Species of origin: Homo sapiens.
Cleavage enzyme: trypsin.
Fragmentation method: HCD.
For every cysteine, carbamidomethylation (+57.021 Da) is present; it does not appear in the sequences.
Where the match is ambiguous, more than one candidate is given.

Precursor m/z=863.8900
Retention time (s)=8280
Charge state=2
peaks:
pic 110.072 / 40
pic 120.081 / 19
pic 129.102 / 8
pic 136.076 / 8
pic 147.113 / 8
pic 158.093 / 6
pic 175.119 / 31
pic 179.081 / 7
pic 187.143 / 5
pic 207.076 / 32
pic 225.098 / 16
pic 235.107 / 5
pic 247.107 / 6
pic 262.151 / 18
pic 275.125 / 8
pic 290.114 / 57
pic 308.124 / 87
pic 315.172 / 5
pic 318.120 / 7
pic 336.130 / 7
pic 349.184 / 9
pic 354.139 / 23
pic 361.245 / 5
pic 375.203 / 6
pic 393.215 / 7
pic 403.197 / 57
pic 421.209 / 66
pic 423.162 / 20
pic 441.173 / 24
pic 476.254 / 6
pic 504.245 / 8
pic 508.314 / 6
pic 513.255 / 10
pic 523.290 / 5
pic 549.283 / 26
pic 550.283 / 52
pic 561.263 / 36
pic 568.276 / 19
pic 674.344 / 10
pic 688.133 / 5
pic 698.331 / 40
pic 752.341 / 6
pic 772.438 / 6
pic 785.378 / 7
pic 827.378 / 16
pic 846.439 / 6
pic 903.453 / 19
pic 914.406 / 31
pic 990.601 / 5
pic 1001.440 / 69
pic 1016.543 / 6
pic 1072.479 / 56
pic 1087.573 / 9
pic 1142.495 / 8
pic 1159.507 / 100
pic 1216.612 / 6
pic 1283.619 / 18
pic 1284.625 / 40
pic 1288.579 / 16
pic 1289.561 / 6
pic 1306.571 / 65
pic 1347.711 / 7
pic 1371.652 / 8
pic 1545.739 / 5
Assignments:
mz,ion
1159.507,y11
308.124,b2
1001.440,y9
421.209,b3
1306.571,y12
290.114,b2-H2O
403.197,b3-H2O
1072.479,y10
110.072,H immonium
698.331,y6
207.076,b1
175.119,y1
914.406,y8
120.081,F immonium
568.276,b4
262.151,y2
225.098,int HS
827.378,y7
1288.579,y12-H2O
513.255,y4
1142.495,y11-NH3
136.076,Y immonium
393.215,a3
179.081,a1
1289.561,y12-NH3
158.093,y1-NH3
752.341,y14-NH3++
235.107,int FS
Putative peptide: [Carbamyl]-YTLFSASSEGQNHSR
Confidence in the match: confident
Could also be: none
PTMs: carbamylation on the N-terminus
Formula: C72H107N23O27
Calculated mass: 1725.7707 Da
Mass error: -3.0 ppm
Explained intensity: 67%
Backbone bonds with an ion: 12 of 14
Observed mass: 1725.765 Da
Residues whose order the peaks leave open: G10-Q11, N12-H13